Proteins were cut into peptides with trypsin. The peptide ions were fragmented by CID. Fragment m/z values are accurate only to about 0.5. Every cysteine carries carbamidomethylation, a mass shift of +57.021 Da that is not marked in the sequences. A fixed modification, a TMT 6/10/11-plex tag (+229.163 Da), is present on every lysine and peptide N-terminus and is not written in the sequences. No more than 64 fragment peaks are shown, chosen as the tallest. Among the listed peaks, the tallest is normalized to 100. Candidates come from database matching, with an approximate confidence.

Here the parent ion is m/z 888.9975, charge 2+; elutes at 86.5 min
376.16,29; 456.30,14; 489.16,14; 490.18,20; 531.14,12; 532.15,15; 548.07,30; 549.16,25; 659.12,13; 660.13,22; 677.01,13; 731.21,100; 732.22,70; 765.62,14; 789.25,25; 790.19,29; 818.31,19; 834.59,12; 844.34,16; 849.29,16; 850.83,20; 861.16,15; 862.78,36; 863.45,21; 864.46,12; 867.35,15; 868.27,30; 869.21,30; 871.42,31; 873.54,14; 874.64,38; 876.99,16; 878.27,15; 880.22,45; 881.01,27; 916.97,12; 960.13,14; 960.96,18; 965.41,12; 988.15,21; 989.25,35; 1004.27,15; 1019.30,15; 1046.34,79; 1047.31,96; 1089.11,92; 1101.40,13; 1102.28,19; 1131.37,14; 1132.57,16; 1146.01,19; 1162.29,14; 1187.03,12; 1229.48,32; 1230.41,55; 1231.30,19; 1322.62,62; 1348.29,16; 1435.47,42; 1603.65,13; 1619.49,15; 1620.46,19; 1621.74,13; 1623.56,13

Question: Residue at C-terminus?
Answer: Arginine, i.e. R.

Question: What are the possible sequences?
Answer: LLCDSAVLQPYLR
Conf.: 95%

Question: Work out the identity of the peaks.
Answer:
  548.07 y4
  789.25 y6
  1046.34 y9
  731.21 b4
  818.31 b5
  1101.40 b8
  1229.48 b9
  531.14 y4-NH3
  659.12 y5-NH3
  790.19 a5
  880.22 precursor-H2O^2+

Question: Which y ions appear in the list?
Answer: y4, y6 and y9.

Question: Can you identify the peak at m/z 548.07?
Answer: m/z 548.07 is due to y4, that is, the last 4 residues (PYLR), charge 1+.

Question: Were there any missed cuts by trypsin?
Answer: Missed sites: 0.

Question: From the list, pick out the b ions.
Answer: b4, b5, b8 and b9.